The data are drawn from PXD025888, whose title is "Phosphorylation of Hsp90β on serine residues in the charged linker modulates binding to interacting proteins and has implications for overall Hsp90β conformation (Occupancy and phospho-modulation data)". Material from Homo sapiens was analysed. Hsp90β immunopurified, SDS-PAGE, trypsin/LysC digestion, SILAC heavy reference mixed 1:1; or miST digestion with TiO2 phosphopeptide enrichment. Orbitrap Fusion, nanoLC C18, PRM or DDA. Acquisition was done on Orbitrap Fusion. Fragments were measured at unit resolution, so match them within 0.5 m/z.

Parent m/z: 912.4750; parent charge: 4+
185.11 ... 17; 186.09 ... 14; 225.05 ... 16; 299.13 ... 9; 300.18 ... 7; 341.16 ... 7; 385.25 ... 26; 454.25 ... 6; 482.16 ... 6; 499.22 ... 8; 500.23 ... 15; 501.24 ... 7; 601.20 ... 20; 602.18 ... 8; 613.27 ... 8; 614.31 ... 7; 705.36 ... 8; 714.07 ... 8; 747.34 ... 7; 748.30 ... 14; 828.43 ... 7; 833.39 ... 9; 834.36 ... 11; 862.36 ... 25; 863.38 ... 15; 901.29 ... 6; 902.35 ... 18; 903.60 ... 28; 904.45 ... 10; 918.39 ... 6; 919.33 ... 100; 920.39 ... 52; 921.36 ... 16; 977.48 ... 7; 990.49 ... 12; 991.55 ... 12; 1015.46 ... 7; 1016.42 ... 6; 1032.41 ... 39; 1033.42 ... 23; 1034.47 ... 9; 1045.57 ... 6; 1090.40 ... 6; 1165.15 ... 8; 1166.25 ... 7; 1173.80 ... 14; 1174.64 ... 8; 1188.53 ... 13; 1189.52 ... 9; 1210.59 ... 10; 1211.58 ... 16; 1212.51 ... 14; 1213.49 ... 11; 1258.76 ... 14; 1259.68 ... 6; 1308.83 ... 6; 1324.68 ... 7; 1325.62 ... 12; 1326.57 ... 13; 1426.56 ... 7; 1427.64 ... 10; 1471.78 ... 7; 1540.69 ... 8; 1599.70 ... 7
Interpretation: ANLEAFTVDK[Label:13C(6)15N(2)]DITLTNDK[Label:13C(6)15N(2)]PATAIGVIGNFTDAER[Label:13C(6)15N(4)]
Probability correct: 0.99
Modifications: a heavy SILAC label on K10, a heavy SILAC label on K18 and a heavy SILAC label on R34; Formula: C140[13C]18H254N34[15N]8O55; Precursor mass error: -0.8 ppm; Explained intensity: 58%; Backbone bonds with an ion: 16 of 33; Protein: Kinesin-1 heavy chain (KIF5B, P33176); Position in protein: 385-418; Organism: Homo sapiens; Neutral mass: 3645.871 Da
Peaks accounted for:
mz,ion
919.33,y8
920.39,y8 isotope
1032.41,y9
385.25,y3
862.36,y7
1033.42,y9 isotope
601.20,y5
902.35,y8-NH3
185.11,y1
500.23,y4
863.38,y7 isotope
748.30,y6
1173.80,b22++
1258.76,b24++
1188.53,y11
1325.62,b12
1189.52,y11 isotope
299.13,b3
499.22,b5
602.18,y5 isotope
714.07,b13++
747.34,b7
828.43,b8-H2O
1015.46,y9-NH3
1426.56,b13
1045.57,y20-H2O++
901.29,y8-H2O